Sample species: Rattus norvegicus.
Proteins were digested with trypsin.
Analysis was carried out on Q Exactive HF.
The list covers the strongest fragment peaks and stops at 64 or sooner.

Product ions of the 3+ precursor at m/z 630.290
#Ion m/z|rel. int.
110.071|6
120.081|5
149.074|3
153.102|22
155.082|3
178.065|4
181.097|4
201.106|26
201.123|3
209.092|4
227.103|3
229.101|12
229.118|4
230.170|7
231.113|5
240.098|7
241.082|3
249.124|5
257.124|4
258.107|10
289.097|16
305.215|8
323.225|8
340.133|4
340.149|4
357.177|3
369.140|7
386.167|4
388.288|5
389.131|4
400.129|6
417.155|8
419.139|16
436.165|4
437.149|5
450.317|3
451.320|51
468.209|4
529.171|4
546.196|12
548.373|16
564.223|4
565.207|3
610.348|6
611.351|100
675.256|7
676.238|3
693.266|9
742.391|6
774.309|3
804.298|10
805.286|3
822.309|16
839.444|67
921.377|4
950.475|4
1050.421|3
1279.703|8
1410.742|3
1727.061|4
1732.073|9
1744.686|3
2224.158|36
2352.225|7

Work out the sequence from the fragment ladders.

Precursor m/z = 630.290, charge = 3+, neutral mass = 1887.848 Da.

y ladder, starting at 19.018 for water plus a proton, read from the C-terminus:
y1 451.320: +432.302 = K(+304.21)
y2 611.351: +160.031 = C(+57.02)
y3 742.391: +131.040 = M
y4 839.444: +97.053 = P
Beyond the last y ion, up to the whole peptide (MH+): 1049.41 = an open gap

b series, N-terminal residue first, counted from a proton (1.007):
b? 437.149: +436.142 = an open gap
b? 565.207: +128.058 = Q
b? 693.266: +128.059 = Q
b? 822.309: +129.043 = E
b? 921.377: +99.068 = V
b? 1050.421: +129.044 = E

Partial sequence: [436.142 Da]QQEVEPMC(+57.02)K(+304.21).

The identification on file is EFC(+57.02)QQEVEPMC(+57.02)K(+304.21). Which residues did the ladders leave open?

Gap 436.142 -> EFC(+57.02) (436.142)
The whole peptide comes to 1887.849 Da, against 1887.848 measured.

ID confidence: 99%
Fragment ions: F immonium 120.081, int(PM-CO) 201.106, int(EV-CO) 201.123, int(EP-H2O) 209.092, int(EP) 227.103, int(PM) 229.101, int(EV) 229.118, int(QE-H2O) 240.098, a2 249.124, int(QQ) 257.124, int(QE) 258.107, int(C(+57.02)Q) 289.097, whole tag 305.215, int(QEV) 357.177, int(QQE) 386.167, int(PMC(+57.02)) 389.131, int(C(+57.02)QQ) 417.155, b3-H2O 419.139, int(FC(+57.02)Q) 436.165, b3 437.149, y1 451.320, int(C(+57.02)QQE) 546.196, int(FC(+57.02)QQ) 564.223, b4 565.207, y2 611.351, b5-H2O 675.256, b5-NH3 676.238, b5 693.266, y3 742.391, b6-H2O 804.298, b6-NH3 805.286, b6 822.309, y4 839.444, b7 921.377, y5-H2O 950.475, b8 1050.421